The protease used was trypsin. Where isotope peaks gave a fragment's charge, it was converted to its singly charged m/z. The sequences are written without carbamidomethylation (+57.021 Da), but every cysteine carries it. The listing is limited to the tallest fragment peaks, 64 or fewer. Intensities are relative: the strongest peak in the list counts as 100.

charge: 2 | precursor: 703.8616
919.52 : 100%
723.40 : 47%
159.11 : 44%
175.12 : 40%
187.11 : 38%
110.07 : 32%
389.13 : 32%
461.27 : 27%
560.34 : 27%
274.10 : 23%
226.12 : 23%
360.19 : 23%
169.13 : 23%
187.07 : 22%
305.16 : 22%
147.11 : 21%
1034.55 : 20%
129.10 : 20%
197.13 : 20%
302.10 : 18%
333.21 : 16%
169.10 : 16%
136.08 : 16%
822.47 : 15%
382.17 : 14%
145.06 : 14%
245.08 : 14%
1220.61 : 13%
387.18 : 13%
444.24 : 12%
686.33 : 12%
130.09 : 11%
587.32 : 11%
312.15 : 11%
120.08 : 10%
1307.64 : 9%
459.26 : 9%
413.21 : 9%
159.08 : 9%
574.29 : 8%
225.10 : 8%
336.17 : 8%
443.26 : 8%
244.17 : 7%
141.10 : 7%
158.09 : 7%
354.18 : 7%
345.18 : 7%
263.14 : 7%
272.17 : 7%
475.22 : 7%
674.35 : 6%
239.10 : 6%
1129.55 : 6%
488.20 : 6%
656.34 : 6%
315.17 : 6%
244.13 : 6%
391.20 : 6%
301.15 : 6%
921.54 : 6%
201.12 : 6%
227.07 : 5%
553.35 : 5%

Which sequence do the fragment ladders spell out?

With a charge of 2+, the precursor at m/z 703.8616 amounts to 1405.709 Da as a neutral molecule.

Take water plus a proton (19.018) as the start and read the y series from the C-terminus:
y1 147.11: +128.09 = K
y3 333.21: +186.10 = a gap that fits S + V (order open)
y4 461.27: +128.06 = Q
y5 560.34: +99.07 = V
y6 723.40: +163.06 = Y
y7 822.47: +99.07 = V
y8 919.52: +97.05 = P
y9 1034.55: +115.03 = D
y 1220.61: +186.06 = a gap that fits W, or A + D, or E + G (order open)
y 1307.64: +87.03 = S
Intact peptide (MH+) less the final y ion: 99.08 = V

With a proton (1.007) as the starting point, the b ladder from the N-terminus reads:
b2 187.11: +186.10 = a gap that fits S + V (order open)
b3 244.13: +57.02 = G
b5 488.20: +244.07 = a gap that fits D + E, or M(+15.99) + P (order open)

Joining the ladders at b 244.13 and y 1034.55: 129.04 = E

Combined: VSGEDPVYVQ[186.10 Da]K. These steps give only the mass of each gap.

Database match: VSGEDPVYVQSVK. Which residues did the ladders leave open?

186.10: SV, 186.100 by calculation
Peptide mass: 1405.709 Da (calculated).

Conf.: confident, 99%
What each peak is:
mz,ion
147.11,y1
333.21,y3
461.27,y4
560.34,y5
723.40,y6
822.47,y7
919.52,y8
1034.55,y9
1220.61,y11
1307.64,y12
187.11,b2
244.13,b3
488.20,b5
129.10,y1-H2O
130.09,y1-NH3
443.26,y4-H2O
444.24,y4-NH3
169.10,b2-H2O
226.12,b3-H2O
159.11,a2
145.06,internal-SG
159.08,internal-GE-CO
169.13,internal-PV-CO
187.07,internal-GE
197.13,internal-PV
227.07,internal-ED-H2O
245.08,internal-ED
263.14,internal-VY
274.10,internal-SGE
302.10,internal-GED
312.15,internal-DPV
315.17,internal-VQS
360.19,internal-PVY
389.13,internal-SGED
391.20,internal-YVQ
459.26,internal-PVYV
475.22,internal-DPVY
587.32,internal-PVYVQ
674.35,internal-PVYVQS
136.08,imm. Y